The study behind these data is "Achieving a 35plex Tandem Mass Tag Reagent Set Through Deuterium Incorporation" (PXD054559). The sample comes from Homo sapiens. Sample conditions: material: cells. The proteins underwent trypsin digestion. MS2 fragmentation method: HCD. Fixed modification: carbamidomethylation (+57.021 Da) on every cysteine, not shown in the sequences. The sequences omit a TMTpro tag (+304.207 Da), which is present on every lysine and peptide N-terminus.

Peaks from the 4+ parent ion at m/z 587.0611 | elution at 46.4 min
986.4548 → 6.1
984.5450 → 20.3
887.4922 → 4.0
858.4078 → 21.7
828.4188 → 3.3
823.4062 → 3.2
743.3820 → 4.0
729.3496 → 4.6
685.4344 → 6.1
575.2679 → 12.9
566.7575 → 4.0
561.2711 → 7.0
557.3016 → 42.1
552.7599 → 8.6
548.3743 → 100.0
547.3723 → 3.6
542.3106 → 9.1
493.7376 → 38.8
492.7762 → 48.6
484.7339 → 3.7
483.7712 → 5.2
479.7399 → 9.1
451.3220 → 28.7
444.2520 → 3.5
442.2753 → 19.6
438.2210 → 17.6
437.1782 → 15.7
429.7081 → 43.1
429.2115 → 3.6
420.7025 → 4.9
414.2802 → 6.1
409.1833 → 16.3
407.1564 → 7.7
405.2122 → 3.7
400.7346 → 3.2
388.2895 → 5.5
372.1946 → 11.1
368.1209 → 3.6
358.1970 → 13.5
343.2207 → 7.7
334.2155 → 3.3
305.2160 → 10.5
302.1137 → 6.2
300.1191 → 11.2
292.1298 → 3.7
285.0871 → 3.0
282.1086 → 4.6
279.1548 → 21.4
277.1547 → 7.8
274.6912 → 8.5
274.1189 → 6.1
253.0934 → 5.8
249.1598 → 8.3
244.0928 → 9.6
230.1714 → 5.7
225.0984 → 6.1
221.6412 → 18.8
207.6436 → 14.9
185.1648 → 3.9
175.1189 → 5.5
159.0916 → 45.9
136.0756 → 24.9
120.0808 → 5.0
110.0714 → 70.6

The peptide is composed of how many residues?
Number of residues: 14.

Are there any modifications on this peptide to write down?
None.

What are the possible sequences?
HDWDQYLVPSDHPK
Estimated confidence: high
Not ruled out: none

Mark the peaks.
451.3220 is y1 +K, 548.3743 is y2 +P, 274.6912 is y2++, 685.4344 is y3 +H, 343.2207 is y3++, 400.7346 is y4++ +D, 887.4922 is y5 +S, 444.2520 is y5++, 984.5450 is y6 +P, 492.7762 is y6++, 542.3106 is y7++ +V, 442.2753 is b1 +H, 221.6412 is b1++, 557.3016 is b2 +D, 279.1548 is b2++, 743.3820 is b3 +W, 372.1946 is b3++, 858.4078 is b4 +D, 429.7081 is b4++, 493.7376 is b5++ +Q, 575.2679 is b6++ +Y, 483.7712 is y6-H2O++, 420.7025 is b4-H2O++, 484.7339 is b5-H2O++, 566.7575 is b6-NH3++, 414.2802 is a1, 225.0984 is int. DH-CO, 244.0928 is int. DQ, 249.1598 is int. YL-CO, 253.0934 is int. DH, 274.1189 is int. DW-CO, 277.1547 is int. YL, 282.1086 is int. PSD-H2O, 292.1298 is int. QY, 300.1191 is int. PSD, 302.1137 is int. DW, 405.2122 is int. QYL, 407.1564 is int. DQY, 437.1782 is int. PSDH, 110.0714 is imm H, 136.0756 is imm Y, 159.0916 is imm W, 305.2160 is whole tag

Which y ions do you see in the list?
y1, y2, y3, y4, y5, y6 and y7.

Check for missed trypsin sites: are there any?
No, none.

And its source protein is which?
Programmed cell death protein 7 (PDCD7, Q8N8D1), residues 446 to 459.